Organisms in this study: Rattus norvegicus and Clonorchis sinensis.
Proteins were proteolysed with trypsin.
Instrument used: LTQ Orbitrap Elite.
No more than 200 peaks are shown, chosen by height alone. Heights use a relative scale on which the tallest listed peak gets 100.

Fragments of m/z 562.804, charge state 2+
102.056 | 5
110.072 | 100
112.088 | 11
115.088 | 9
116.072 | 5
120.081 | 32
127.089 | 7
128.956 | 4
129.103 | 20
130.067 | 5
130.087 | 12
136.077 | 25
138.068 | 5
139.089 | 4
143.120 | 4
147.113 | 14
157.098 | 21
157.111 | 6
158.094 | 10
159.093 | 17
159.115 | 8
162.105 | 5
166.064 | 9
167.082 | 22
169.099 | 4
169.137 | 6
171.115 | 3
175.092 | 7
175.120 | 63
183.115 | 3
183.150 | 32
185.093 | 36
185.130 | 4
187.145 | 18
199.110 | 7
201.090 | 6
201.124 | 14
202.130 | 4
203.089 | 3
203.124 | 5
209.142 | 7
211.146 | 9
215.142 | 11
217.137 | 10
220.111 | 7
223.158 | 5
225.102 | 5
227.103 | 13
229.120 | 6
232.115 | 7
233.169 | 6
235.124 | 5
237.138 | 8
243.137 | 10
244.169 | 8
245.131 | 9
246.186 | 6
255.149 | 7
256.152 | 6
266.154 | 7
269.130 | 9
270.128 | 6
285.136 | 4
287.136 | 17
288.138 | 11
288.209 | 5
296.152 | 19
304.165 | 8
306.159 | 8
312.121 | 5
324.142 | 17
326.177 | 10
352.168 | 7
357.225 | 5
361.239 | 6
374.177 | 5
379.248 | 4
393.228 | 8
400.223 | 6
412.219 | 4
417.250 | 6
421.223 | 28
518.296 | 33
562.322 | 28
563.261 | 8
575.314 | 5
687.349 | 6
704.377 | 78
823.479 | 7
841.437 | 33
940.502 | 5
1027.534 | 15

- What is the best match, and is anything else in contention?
  PSVHWTIER
Conf.: confident, 99%
Other contenders: none

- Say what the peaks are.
  102.056 is immonium E, 110.072 is immonium H, 112.088 is immonium R-NH3, 157.098 is a2, 157.111 is y1-H2O, 158.094 is y1-NH3, 159.093 is immonium W, 167.082 is b2-H2O, 175.120 is y1, 185.093 is b2, 187.145 is internal TI-CO, 209.142 is internal VH-CO, 215.142 is internal TI, 237.138 is internal VH, 243.137 is internal IE, 266.154 is b3-H2O, 270.128 is internal WT-H2O, 287.136 is y2-NH3, 288.138 is internal WT, 304.165 is y2, 393.228 is a4, 400.223 is y3-NH3, 412.219 is y6-H2O++, 417.250 is y3, 421.223 is b4, 518.296 is y4, 687.349 is y5-NH3, 704.377 is y5, 841.437 is y6, 940.502 is y7, 1027.534 is y8

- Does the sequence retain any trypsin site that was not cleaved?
  No.

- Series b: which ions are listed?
  b2 and b4.